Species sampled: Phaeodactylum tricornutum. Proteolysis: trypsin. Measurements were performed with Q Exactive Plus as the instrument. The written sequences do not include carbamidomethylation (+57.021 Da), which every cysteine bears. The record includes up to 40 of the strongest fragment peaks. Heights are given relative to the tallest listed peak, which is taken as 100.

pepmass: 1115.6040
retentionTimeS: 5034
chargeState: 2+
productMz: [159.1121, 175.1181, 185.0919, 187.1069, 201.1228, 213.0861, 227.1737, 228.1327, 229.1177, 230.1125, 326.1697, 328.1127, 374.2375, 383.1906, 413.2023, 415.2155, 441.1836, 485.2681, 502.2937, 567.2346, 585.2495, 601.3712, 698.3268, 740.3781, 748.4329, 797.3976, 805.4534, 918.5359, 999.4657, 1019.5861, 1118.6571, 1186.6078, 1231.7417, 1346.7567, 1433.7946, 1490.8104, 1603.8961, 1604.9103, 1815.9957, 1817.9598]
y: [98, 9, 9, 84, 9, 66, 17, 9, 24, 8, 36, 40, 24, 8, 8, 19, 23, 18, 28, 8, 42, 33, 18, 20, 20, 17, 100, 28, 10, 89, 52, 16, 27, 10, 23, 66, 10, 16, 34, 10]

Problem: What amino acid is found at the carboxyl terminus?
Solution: Residue: lysine (K).

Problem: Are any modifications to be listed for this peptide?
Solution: None.

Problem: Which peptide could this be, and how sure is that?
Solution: SVIDPDLGSDIVTLGFVQNLK (prob. 0.99)

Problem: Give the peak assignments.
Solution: 159.1121 a(2), 185.0919 int(DP-28), 187.1069 b(2), 201.1228 int(VT), 213.0861 int(DP), 228.1327 int(VQ), 229.1177 int(ID), 326.1697 int(IDP), 328.1127 int(DPD), 374.2375 y(3), 383.1906 int(PDLG), 415.2155 b(4), 485.2681 y(4)-17, 502.2937 y(4), 585.2495 int(PDLGSD), 601.3712 y(5), 740.3781 b(7), 748.4329 y(6), 797.3976 b(8), 805.4534 y(7), 918.5359 y(8), 999.4657 b(10), 1019.5861 y(9), 1118.6571 y(10), 1231.7417 y(11), 1346.7567 y(12), 1433.7946 y(13), 1490.8104 y(14), 1603.8961 y(15), 1604.9103 y(15) iso1, 1815.9957 y(17)

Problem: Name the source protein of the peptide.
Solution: MIP18 family-like domain-containing protein (PTTT1_LOCUS44108, A0A8J9X772), residues 8 to 28.

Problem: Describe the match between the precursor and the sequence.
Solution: With a calculated m/z of 1115.6019, the error comes to +1.9 ppm.

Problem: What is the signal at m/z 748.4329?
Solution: That peak, m/z 748.4329, is y(6): the last 6 residues (FVQNLK), charge 1+.